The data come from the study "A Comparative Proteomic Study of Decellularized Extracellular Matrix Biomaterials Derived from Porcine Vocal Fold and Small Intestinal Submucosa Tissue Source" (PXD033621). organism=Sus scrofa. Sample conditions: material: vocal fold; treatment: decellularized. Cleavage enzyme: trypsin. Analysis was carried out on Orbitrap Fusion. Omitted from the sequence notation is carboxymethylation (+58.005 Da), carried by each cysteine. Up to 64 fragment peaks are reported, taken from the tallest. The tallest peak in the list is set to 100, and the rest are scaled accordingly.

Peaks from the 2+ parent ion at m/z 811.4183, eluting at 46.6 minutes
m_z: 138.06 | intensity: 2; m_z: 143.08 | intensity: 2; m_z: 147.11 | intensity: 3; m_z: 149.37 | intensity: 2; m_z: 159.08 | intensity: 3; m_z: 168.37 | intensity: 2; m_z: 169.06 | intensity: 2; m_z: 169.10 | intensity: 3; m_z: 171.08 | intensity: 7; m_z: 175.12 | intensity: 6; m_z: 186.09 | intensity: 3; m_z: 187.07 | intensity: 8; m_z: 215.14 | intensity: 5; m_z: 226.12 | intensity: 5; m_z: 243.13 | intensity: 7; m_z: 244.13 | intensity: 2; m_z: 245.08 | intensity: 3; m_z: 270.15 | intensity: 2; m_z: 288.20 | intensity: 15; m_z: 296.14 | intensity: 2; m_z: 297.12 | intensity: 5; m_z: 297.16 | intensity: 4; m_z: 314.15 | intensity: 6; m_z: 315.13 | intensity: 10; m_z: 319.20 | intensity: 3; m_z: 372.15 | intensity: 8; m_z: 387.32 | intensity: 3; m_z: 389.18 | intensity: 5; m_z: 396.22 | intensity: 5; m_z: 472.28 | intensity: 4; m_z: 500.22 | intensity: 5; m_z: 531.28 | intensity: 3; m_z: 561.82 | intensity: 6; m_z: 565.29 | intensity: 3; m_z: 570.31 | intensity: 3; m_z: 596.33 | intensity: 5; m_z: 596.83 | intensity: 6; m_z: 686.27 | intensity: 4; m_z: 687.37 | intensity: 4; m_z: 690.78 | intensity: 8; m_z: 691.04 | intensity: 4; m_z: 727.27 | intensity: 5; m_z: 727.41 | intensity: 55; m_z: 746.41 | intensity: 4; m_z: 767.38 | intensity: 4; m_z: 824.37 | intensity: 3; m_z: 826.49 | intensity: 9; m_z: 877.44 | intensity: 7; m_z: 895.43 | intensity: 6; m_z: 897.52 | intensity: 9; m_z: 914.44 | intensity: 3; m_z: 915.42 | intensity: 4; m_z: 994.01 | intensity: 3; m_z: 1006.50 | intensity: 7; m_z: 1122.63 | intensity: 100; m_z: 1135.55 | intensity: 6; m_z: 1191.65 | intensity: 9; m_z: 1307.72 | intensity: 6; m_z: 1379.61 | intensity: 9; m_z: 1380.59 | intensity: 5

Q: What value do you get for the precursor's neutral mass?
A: 1620.822 Da, from (m/z − 1.00728) × 2.

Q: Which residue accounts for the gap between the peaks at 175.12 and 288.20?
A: Subtraction gives 113.08, which matches the residue mass of leucine or isoleucine (L/I) (113.08).

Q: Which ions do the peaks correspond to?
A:
175.12	y1 +R
288.20	y2 +L
531.28	y5 +AGD
727.41	y7 +PV
826.49	y8 +V
897.52	y9 +A
1122.63	y11 +PQ
561.82	y11²⁺
1307.72	y13 +GQ
187.07	b2 +DA
315.13	b3 +Q
372.15	b4 +G
500.22	b5 +Q
895.43	b9
169.06	b2-H2O
297.12	b3-H2O
159.08	a2
186.09	int. QG
226.12	int. QP
297.16	int. PQA
314.15	int. QGQ
396.22	int. PQAV

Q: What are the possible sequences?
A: DAQGQPQAVPVAGDLR
Probability correct: 99%

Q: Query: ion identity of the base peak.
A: m/z 1122.63 is assigned as y11, that is, the last 11 residues (PQAVPVAGDLR), charge 1+.

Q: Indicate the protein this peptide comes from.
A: Tenascin XB (TNXB, K7GRK7), residues 3328 to 3343 (other genes whose proteins hold it: 7).

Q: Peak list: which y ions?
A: y1, y2, y5, y7, y8, y9, y11 and y13.

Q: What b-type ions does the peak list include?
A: b2, b3, b4, b5 and b9.